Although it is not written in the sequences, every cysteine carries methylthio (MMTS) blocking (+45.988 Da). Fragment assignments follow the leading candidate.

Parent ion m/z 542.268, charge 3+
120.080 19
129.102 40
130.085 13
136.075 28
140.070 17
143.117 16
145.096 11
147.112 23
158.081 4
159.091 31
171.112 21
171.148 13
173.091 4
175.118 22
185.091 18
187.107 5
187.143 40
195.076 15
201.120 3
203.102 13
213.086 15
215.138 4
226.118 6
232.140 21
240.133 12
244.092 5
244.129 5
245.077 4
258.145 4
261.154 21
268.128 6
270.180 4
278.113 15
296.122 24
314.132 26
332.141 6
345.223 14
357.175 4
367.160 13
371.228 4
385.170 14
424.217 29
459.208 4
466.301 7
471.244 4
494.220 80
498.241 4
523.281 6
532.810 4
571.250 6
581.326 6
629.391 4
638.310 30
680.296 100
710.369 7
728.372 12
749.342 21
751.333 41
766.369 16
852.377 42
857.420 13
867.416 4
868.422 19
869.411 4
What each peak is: 147.112 y(1), 261.154 y(2), 424.217 y(3), 523.281 y(4), 638.310 y(5), 766.369 y(6), 571.250 y(9)^2, 258.145 b(2), 371.228 b(3), 728.372 b(6), 129.102 y(1)-18, 130.085 y(1)-17, 244.129 y(2)-17, 749.342 y(6)-17, 240.133 b(2)-18, 466.301 b(4)-18, 581.326 b(5)-18, 710.369 b(6)-18, 471.244 int LLDE, 136.075 imm. Y
Candidate: EKLLDEMQDVYNK, 99%
Modifications: none; Formula: C70H113N17O25S; Monoisotopic mass: 1623.7814 Da; Source protein: Eukaryotic translation initiation factor 3 subunit C (NIP1, P32497); Protein positions: 117-129; Taxon: Saccharomyces cerevisiae; Neutral mass: 1623.782 Da
Likely interfering peptide: ETTAWCIGR, charge 2, m/z 541.74; its peaks: 175.118 y(1), 232.140 y(2), 345.223 y(3), 494.220 y(4), 680.296 y(5), 751.333 y(6), 852.377 y(7)

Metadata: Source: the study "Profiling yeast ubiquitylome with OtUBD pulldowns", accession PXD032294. The sample derives from Saccharomyces cerevisiae. Recorded for this sample: material: whole cell lysate, affinity pulldown eluate; medium: YPD; time: mid-exponential phase. Protein digestion was performed with trypsin. Note that the instrument was Q Exactive.